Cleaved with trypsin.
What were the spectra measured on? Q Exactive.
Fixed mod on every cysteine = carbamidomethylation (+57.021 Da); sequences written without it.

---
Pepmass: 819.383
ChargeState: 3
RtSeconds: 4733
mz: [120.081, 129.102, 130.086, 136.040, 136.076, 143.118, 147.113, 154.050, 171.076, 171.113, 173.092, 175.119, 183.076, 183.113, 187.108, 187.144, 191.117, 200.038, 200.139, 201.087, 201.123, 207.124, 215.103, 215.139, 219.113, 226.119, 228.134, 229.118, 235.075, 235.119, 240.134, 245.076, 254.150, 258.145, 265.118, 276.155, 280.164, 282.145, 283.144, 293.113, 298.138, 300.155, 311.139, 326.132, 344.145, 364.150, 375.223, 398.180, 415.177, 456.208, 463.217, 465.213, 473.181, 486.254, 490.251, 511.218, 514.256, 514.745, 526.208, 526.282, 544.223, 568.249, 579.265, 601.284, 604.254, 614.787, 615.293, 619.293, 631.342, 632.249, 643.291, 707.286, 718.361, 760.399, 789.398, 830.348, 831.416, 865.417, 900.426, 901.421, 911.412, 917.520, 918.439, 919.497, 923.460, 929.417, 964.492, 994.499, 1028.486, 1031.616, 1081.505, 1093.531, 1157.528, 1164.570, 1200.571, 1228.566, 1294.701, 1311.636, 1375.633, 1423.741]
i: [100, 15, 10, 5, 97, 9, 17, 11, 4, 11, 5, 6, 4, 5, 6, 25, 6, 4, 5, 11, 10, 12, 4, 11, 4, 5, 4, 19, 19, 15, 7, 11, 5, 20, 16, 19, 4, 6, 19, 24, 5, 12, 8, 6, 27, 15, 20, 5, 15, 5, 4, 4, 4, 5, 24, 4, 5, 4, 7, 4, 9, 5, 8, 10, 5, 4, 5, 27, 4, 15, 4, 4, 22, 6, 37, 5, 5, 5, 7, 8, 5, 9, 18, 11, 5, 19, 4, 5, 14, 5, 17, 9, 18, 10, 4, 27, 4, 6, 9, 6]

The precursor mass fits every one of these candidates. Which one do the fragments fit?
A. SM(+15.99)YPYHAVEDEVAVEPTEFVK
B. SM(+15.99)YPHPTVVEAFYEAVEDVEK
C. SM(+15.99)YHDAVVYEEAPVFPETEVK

Choose B, SM(+15.99)YPHPTVVEAFYEAVEDVEK.

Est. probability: 99%
Peak assignments: F immonium (120.081) | y1-H2O (129.102) | y1-NH3 (130.086) | Y immonium (136.076) | int AV-CO (143.118) | y1 (147.113) | b2-CH4SO (171.076) | int AV (171.113) | int EA-CO (173.092) | int EA-H2O (183.076) | int TV-H2O (183.113) | int DV-CO (187.108) | int AF-CO (191.117) | int EA (201.087) | int TV (201.123) | int PH-CO (207.124) | int DV (215.103) | int AF (219.113) | int VE (229.118) | b2 (235.075) | int PH (235.119) | int ED (245.076) | y2-H2O (258.145) | int YE-CO (265.118) | y2 (276.155) | int VEA-H2O (282.145) | int FY-CO (283.144) | int YE (293.113) | int VEA (300.155) | int FY (311.139) | int VED-H2O (326.132) | int VED (344.145) | int YEA (364.150) | y3 (375.223) | int YPH (398.180) | b8-H2O(2+) (456.208) | int YEAV (463.217) | b8(2+) (465.213) | y4 (490.251) | int EAFY (511.218) | b9(2+) (514.745) | b5-CH4SO (568.249) | b10(2+) (579.265) | y5-H2O (601.284) | a5 (604.254) | b11(2+) (614.787) | b11(2+)+i (615.293) | y5 (619.293) | b5 (632.249) | y6 (718.361) | y7 (789.398) | b7 (830.348) | b8-CH4SO (865.417) | y8-H2O (900.426) | y8-NH3 (901.421) | b8-H2O (911.412) | y8 (918.439) | b8 (929.417) | b9-CH4SO (964.492) | b9 (1028.486) | y9 (1081.505) | b10-CH4SO (1093.531) | b10 (1157.528) | b11-CH4SO (1164.570) | a11 (1200.571) | b11 (1228.566) | b12-CH4SO (1311.636) | b12 (1375.633)